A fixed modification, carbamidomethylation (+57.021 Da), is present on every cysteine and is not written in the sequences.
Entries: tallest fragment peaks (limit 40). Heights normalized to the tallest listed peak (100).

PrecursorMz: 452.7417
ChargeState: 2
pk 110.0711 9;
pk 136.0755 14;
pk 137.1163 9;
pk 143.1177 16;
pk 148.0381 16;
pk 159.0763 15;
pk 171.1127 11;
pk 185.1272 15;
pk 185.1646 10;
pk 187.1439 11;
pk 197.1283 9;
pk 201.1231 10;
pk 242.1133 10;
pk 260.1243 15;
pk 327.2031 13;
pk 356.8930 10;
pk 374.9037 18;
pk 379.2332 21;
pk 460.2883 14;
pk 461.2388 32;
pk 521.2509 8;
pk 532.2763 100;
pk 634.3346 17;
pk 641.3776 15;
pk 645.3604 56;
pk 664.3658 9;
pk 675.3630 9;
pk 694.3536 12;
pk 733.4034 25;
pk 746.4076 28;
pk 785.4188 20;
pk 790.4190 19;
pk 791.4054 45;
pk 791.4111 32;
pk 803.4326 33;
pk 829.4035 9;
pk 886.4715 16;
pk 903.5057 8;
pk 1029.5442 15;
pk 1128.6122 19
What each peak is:
185.13 y1
461.24 y3
532.28 y4
645.36 y5
746.41 y6
803.43 y7
159.08 b2
260.12 b3
785.42 y7-18
242.11 b3-18
Peptide call: TGTLAFER[Label:13C(6)15N(4)]
Confidence in the match: 99%
Modified residues: a heavy SILAC label on R8
Molecular formula: C33[13C]6H63N7[15N]4O13
Calculated monoisotopic mass: 903.4690 Da
Mass error: -0.1 ppm
Cleavages seen: 6 of 7
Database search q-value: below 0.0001
Residues whose order the peaks leave open: F6-E7

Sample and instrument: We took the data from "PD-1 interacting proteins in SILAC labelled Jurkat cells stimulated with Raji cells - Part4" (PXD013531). The sample was taken from Homo sapiens. Recorded for this sample: strain: Jurkat T cells with heavy-labelled Raji B cells; material: PD-1-OST affinity-purified complexes from cell lysate; extract: Strep-Tactin affinity purification. Digestion of the proteins employed trypsin. The measurements were made on Orbitrap Fusion Lumos. Multiply charged fragments may be listed at their singly charged m/z, since the data were charge-deconvoluted.